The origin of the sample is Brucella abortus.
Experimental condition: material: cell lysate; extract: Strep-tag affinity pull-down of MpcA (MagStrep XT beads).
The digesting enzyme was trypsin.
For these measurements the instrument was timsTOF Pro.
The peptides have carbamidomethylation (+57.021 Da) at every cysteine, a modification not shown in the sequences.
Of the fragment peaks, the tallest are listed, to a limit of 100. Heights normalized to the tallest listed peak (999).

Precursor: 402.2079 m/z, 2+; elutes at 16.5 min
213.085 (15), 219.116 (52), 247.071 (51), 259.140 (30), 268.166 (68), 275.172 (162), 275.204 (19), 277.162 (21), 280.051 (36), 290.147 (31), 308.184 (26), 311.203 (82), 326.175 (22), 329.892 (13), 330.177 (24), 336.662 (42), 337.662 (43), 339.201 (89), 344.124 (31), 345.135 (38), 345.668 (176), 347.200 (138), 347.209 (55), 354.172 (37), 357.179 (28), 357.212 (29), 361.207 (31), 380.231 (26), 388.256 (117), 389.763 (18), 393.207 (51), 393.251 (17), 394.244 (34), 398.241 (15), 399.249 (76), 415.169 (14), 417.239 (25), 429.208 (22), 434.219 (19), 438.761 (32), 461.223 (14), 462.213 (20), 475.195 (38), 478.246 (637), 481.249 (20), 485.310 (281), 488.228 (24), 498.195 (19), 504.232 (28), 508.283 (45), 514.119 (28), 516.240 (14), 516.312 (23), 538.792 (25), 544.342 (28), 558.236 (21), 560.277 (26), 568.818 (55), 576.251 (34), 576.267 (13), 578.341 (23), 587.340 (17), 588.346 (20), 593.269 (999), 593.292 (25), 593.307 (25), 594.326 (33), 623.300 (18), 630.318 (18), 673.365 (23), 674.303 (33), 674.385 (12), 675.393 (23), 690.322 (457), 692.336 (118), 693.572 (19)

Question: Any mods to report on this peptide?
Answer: No, nothing to report.

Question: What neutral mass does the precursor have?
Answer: 802.401 Da; that is (m/z − 1.00728) times 2.

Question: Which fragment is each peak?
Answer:
347.200 y(3)+ +ATR
478.246 y(4)+ +M
593.269 y(5)+ +D
690.322 y(6)+ +P
345.668 y(6)++
326.175 b(3)+ +IPD
259.140 y(2)-NH3+
330.177 y(3)-NH3+
461.223 y(4)-NH3+
576.251 y(5)-NH3+
336.662 y(6)-H2O++
393.207 precursor-H2O++

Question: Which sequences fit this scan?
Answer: IPDMATR
Confidence in the match: 98%
Probably mixed in: EGMPIGAK [z=2] - y(3)+ 275.172, y(4)+ 388.256, y(5)+ 485.310, y(7)+ 673.365